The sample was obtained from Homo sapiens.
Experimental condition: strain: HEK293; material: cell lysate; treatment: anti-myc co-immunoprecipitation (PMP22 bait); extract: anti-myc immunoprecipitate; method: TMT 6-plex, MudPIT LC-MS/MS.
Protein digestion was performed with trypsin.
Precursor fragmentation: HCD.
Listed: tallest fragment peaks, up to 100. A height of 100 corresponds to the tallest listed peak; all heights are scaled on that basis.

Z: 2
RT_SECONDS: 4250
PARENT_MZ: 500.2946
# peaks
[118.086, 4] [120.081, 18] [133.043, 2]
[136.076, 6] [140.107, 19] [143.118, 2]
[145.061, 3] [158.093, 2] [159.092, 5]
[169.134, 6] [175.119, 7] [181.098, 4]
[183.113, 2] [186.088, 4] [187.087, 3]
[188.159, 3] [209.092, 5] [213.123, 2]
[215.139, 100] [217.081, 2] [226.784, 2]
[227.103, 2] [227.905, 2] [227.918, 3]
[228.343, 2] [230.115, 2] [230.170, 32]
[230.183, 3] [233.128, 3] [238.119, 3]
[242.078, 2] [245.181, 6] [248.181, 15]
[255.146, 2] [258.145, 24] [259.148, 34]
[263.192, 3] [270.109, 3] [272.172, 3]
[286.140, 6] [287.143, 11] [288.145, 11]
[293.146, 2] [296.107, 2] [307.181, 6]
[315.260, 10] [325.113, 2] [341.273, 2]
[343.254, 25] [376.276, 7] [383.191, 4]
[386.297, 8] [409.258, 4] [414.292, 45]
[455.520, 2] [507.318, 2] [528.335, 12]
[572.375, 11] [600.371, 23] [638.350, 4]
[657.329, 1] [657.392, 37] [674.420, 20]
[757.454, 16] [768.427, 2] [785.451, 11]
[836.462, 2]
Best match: (tmt)-LAWGQPV
Match probability: 98%
PTMs: a TMT 6/10/11-plex tag on the N-terminus; Formula: C45[13C]4H75N10[15N]O11; Calculated mass: 998.5752 Da; Explained intensity: 54%; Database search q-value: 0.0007; Protein: Glutamine--tRNA ligase (QARS1, P47897); Protein positions: 630-636; Measured neutral mass: 998.575 Da
Fragment assignments:
y1 118.086
int(GQ-CO) 158.093
imm. W 159.092
int(GQ) 186.088
y2 215.139
intact tag 230.170
a1 315.260
b1 343.254
y4-NH3 383.191
a2 386.297
b2 414.292
a3 572.375
b3 600.371
y6 657.329
b4 657.392
a5 757.454
b5-NH3 768.427
b5 785.451